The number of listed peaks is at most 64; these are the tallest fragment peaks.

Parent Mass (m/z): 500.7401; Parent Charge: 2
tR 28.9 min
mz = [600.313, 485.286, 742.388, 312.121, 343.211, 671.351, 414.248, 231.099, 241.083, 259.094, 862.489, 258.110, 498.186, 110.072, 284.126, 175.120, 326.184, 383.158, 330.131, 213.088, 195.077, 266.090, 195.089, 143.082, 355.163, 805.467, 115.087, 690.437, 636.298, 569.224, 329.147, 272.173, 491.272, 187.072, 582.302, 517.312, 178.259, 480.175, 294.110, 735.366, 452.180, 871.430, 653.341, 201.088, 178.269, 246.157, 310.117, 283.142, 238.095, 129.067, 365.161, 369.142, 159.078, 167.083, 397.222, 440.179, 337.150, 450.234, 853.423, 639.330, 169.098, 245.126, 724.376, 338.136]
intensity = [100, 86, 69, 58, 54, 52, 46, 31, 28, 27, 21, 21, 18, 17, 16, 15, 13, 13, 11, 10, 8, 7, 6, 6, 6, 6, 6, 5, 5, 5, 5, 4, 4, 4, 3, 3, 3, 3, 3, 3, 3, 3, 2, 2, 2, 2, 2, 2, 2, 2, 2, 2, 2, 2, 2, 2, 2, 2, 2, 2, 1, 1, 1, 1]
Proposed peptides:
1. EEAADAAPAR [0.99]
Modified residues: none
Chemical formula: C40H65N13O17
Mass error: +3.5 ppm
Matched intensity: 82%
Bonds covered: 9 of 9
From protein: Hypothetical conserved protein (RHE_CH02340, Q2K7R6)
Location: 2179-2188
Peaks accounted for: int AA-28 at 115.087, int AA at 143.082, int AD-28 at 159.078, int AP at 169.098, y1 at 175.120, int AD at 187.072, int EA at 201.088, a2 at 231.099, b2-18 at 241.083, y2 at 246.157, int AAD at 258.110, b2 at 259.094, b3-18 at 312.121, y3-17 at 326.184, int AADA at 329.147, b3 at 330.131, y3 at 343.211, int DAAP at 355.163, b4-18 at 383.158, y4-17 at 397.222, y4 at 414.248, y5 at 485.286, b5-18 at 498.186, b6-18 at 569.224, y6-18 at 582.302, y6 at 600.313, y7-18 at 653.341, y7 at 671.351, y8-18 at 724.376, y8 at 742.388, y9-18 at 853.423, y9 at 871.430

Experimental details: Sample species: Rhizobium etli CFN 42. The sample: strain: CFN42; material: bacteroids from root nodules; setting: symbiosis with Phaseolus vulgaris; time: 18 days post-inoculation. The proteins had been digested by trypsin. MS2 spectra: HCD, acquired on LTQ.